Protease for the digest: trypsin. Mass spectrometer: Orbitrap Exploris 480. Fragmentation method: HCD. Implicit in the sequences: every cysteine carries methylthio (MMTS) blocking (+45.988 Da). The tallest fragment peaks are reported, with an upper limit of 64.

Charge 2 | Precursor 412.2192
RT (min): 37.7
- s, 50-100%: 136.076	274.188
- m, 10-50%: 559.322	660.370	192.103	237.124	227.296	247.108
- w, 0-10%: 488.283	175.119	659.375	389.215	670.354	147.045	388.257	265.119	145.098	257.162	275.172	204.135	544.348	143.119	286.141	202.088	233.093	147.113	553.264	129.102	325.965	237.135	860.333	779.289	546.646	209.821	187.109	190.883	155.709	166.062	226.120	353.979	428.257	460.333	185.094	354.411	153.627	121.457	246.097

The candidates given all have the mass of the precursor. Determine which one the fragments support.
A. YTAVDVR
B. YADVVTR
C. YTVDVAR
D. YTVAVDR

Choice A (YTAVDVR). Matched b and y ions per candidate: 7 for A, 2 for B, 4 for C and 5 for D.

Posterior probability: 99%
Fragment matches:
136.076	immonium Y
175.119	y1
237.124	a2
247.108	b2-H2O
257.162	y2-NH3
265.119	b2
274.188	y2
286.141	internal-AVD
389.215	y3
488.283	y4
559.322	y5
660.370	y6